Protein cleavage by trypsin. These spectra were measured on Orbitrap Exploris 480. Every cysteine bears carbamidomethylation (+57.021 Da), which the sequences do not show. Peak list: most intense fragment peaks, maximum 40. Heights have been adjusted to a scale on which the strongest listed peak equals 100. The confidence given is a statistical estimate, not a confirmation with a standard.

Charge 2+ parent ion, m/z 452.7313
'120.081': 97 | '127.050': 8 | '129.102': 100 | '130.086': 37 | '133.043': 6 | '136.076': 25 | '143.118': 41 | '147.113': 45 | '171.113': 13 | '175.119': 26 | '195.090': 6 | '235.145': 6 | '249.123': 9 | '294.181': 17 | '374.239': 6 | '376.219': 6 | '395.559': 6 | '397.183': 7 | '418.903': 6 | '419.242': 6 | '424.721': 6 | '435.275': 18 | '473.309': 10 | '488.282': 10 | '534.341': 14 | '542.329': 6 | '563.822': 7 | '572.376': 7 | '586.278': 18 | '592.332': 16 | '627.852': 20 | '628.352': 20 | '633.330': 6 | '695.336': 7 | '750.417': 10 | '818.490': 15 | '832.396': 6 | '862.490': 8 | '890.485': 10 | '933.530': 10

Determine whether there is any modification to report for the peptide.
None.

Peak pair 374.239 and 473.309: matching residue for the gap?
Subtraction gives 99.070, which matches the residue mass of valine (V) (99.068).

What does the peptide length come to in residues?
Number of residues: 8.

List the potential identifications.
GDCVVNLK
Probability: 0.99
Alternative assignments: none

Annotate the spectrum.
[(129.102, "y1-H2O"), (147.113, "y1"), (130.086, "y1-NH3"), (473.309, "y4"), (572.376, "y5"), (133.043, "imm C(cam)"), (374.239, "y3")]

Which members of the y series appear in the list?
y1, y3, y4 and y5.

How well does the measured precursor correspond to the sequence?
Calculation gives m/z 452.7315, hence an error of -0.4 ppm.

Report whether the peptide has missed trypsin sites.
There are none.